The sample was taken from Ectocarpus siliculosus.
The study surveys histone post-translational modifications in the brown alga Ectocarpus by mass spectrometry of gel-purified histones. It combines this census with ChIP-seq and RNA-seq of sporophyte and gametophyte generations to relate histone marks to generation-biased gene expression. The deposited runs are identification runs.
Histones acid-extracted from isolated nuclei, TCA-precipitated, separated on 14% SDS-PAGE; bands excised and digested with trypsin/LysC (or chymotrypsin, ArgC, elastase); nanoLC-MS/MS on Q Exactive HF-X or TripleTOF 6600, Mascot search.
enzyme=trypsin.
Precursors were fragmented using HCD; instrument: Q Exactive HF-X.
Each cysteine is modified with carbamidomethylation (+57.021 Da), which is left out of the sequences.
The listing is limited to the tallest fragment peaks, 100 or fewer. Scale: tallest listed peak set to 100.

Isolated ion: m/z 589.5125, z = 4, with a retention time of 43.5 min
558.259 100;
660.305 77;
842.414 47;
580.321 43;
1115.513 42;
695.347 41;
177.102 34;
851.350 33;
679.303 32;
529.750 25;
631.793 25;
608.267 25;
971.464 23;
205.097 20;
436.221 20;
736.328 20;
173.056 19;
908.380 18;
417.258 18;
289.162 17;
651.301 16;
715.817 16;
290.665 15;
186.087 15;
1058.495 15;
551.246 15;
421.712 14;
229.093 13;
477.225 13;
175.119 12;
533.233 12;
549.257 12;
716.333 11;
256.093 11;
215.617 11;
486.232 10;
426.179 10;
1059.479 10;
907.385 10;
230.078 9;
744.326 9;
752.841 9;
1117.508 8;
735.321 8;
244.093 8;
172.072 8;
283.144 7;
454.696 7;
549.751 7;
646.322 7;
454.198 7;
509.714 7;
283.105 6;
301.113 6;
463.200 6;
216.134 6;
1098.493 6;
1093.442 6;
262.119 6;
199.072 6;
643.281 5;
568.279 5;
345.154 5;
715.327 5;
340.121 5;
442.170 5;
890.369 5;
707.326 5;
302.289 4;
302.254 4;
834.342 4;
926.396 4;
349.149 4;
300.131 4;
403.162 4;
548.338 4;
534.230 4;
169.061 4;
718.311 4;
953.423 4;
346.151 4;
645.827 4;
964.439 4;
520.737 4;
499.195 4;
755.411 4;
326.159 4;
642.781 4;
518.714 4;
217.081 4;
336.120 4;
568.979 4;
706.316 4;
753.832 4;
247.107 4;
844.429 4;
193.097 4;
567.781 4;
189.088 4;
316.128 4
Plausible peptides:
* KSGYN[Deamidated]GAGDGQGFGSEFDYKNR | 98%
Theoretical neutral mass: 2354.0200 Da
Matched intensity: 79%
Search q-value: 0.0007
Protein: Imm downregulated 23 (Esi_0085_0010, D7G7Q2)
Position in protein: 162-183
Taxon: Ectocarpus siliculosus
Neutral mass: 2354.021 Da
Assignments: 173.056 int. N[Deamidated]G | 175.119 y1 | 177.102 int. GF-28 | 186.087 int. GQ | 189.088 int. SE-28 | 199.072 int. SE-18 | 205.097 int. GF | 216.134 b2 | 217.081 int. SE | 230.078 int. GDG | 244.093 int. N[Deamidated]GA | 262.119 int. GFG | 289.162 y2 | 290.665 y4^2 | 301.113 int. DGQ | 336.120 int. GYN[Deamidated] | 349.149 int. GFGS | 417.258 y3 | 421.712 y6^2 | 426.179 b9^2 | 436.221 b4 | 454.696 b10^2 | 477.225 y7-18^2 | 486.232 y7^2 | 509.714 b11-18^2 | 518.714 b11^2 | 520.737 y8-18^2 | 529.750 y8^2 | 533.233 b5-18 | 549.257 y9-18^2 | 549.751 y9-17^2 | 551.246 b5 | 558.259 y9^2 | 580.321 y4 | 608.267 b6 | 631.793 y10^2 | 651.301 y11-18^2 | 660.305 y11^2 | 679.303 b7 | 695.347 y5 | 715.327 y12-18^2 | 715.817 y12-17^2 | 718.311 b8-18 | 736.328 b8 | 744.326 y13-17^2 | 752.841 y13^2 | 842.414 y6 | 851.350 b9 | 890.369 b10-18 | 908.380 b10 | 971.464 y7 | 1058.495 y8 | 1093.442 b12 | 1098.493 y9-17 | 1115.513 y9